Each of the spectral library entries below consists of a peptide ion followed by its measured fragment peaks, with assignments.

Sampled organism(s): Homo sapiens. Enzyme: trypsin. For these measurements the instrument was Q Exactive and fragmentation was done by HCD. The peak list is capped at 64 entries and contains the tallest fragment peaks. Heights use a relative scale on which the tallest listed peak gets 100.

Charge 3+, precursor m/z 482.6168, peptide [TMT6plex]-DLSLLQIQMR
158.092; 11 <y1-17>
167.082; 3
174.070; 3
175.119; 22 <y1>
184.108; 2
196.145; 5
197.129; 7
214.101; 2
214.155; 5 <int(LQ-28)>
224.139; 3
225.124; 6
230.170; 6 <cleaved tag>
242.150; 12 <int(LQ)>
264.155; 2
272.668; 2
273.212; 3
289.133; 10 <y2-17>
306.159; 12 <y2>
329.179; 5
345.197; 29 <b1>
352.198; 3
353.182; 6
356.175; 2
357.160; 1
370.208; 3 <int(QIQ)>
399.181; 7
400.164; 5
416.208; 4 <y3-18>
417.191; 10 <y3-17>
430.286; 10 <a2>
434.218; 23 <y3>
458.281; 28 <b2>
501.323; 3
515.303; 4
517.318; 15 <a3>
527.303; 36 <b3-18>
530.275; 2 <y4-17>
544.308; 4
545.313; 100 <b3>
547.302; 40 <y4>
612.392; 4
620.323; 2
628.386; 2
630.402; 23 <a4>
640.387; 15 <b4-18>
657.349; 4
657.398; 2
658.335; 20 <y5-17>
658.397; 58 <b4>
675.361; 41 <y5>
743.487; 2 <a5>
753.408; 2
771.416; 2 <y6-17>
771.481; 11 <b5>
788.446; 10 <y6>
788.511; 1
899.540; 3 <b6>
Estimated probability: 99%

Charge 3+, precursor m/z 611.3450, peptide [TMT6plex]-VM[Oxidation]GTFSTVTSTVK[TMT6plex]
120.081; 39 <Imm-F>
125.071; 3
136.076; 15
153.066; 15
159.091; 6
171.076; 10
173.128; 9 <int(TV-28)>
175.119; 7
188.160; 4
201.123; 10 <int(TV)>
217.097; 9
230.170; 80 <cleaved tag>
239.094; 10
248.181; 25
285.010; 17
294.672; 14
299.061; 9
301.244; 10 <a1>
308.669; 15
317.675; 11
329.239; 13 <b1>
355.070; 28
365.238; 8
368.207; 7
375.272; 4
376.275; 100 <y1>
382.204; 12
416.714; 7
425.718; 7
463.308; 9
475.344; 57 <y2>
476.244; 4
476.274; 6 <b2>
489.289; 4
533.297; 3 <b3>
570.345; 8 <b4-64>
576.392; 31 <y3>
606.344; 7 <a4>
616.331; 14 <b4-18>
617.380; 6
623.222; 7
627.400; 12
634.344; 40 <b4>
663.423; 32 <y4>
689.419; 4
717.414; 11 <b5-64>
728.452; 7
746.461; 4 <y5-18>
764.472; 34 <y5>
781.411; 34 <b5>
786.432; 6
804.448; 9 <b6-64>
850.432; 12 <b6-18>
861.467; 4
868.439; 18 <b6>
869.462; 7
877.498; 7
887.482; 16
905.494; 10 <b7-64>
925.470; 7
933.466; 6
951.480; 36 <b7-18>
969.490; 24 <b7>
1066.608; 7
Estimated probability: 99%

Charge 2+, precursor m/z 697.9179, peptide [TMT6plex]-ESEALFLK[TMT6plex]
120.081; 9 <Imm-F>
133.043; 3
136.076; 42
143.118; 11
159.092; 3
173.150; 6
175.119; 10
176.160; 6
186.153; 5
188.160; 10
229.167; 3
230.170; 100 <cleaved tag>
248.180; 21
286.140; 11
287.192; 5
288.203; 3
315.260; 8
331.218; 11 <a1>
339.166; 3
343.255; 12
359.213; 9 <b1>
376.276; 70 <y1>
387.256; 3
406.267; 5
415.250; 9
434.260; 5
446.245; 7 <b2>
471.313; 8
473.329; 8
477.324; 30
487.309; 5
489.361; 14 <y2>
528.336; 5
547.293; 3 <a3>
548.325; 5
553.817; 3
575.288; 13 <b3>
582.325; 3
600.354; 11
632.851; 3
636.428; 11 <y3>
637.354; 29
646.325; 16 <b4>
646.851; 10
669.378; 7
687.387; 14
734.462; 3
749.515; 5 <y4>
750.439; 6
759.409; 25 <b5>
776.450; 3
807.460; 10
820.551; 7 <y5>
852.501; 2
878.479; 5 <a6>
906.474; 15 <b6>
1019.571; 3
1022.500; 49
1036.618; 6 <y7>
1121.572; 8
1165.669; 3
1236.712; 14
1237.708; 23
1240.719; 3
Estimated probability: 99%